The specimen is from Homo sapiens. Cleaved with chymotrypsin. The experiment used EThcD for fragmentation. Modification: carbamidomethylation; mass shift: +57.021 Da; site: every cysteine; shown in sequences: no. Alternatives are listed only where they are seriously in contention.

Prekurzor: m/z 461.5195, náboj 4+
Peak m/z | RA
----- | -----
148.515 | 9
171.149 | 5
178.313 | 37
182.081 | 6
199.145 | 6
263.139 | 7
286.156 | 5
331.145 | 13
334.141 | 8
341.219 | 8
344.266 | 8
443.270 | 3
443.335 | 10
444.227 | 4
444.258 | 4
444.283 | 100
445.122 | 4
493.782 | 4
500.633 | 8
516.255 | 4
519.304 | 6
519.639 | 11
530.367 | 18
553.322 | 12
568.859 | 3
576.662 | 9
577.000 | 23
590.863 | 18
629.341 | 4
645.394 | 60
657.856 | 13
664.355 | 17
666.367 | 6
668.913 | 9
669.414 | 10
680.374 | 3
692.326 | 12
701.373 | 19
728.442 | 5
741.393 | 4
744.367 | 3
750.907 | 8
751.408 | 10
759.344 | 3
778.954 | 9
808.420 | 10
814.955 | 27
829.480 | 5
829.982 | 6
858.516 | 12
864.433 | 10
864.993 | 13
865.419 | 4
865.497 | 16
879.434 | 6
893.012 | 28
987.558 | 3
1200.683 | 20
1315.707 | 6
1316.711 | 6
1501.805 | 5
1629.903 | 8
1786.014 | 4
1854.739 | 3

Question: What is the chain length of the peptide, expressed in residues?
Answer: Residues: 17.

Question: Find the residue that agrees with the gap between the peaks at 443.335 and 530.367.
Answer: The separation is 87.032, consistent with serine (S) at residue mass 87.032.

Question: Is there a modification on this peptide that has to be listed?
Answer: None.

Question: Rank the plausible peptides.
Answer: VVKVSDRGKPPRYGTAL (confidence 0.99)

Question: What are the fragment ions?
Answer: 171.149 -> a2; 199.145 -> b2; 344.266 -> c3; 443.335 -> c4; 493.782 -> z9++; 500.633 -> c13+++; 519.639 -> c14+++; 530.367 -> c5; 553.322 -> c15+++; 576.662 -> z16+++; 577.000 -> c16+++; 590.863 -> c11++; 645.394 -> c6; 657.856 -> z12++; 664.355 -> z6; 668.913 -> c12++; 669.414 -> c12++ isotope; 680.374 -> y6; 701.373 -> z13++; 750.907 -> z14++; 751.408 -> z14++ isotope; 778.954 -> c14++; 814.955 -> z15++; 829.480 -> c15++; 829.982 -> c15++ isotope; 858.516 -> c8; 864.993 -> c16++; 865.497 -> c16++ isotope; 987.558 -> z9+H; 1200.683 -> z11+H; 1315.707 -> z12+H; 1316.711 -> z12+H isotope; 1629.903 -> z15+H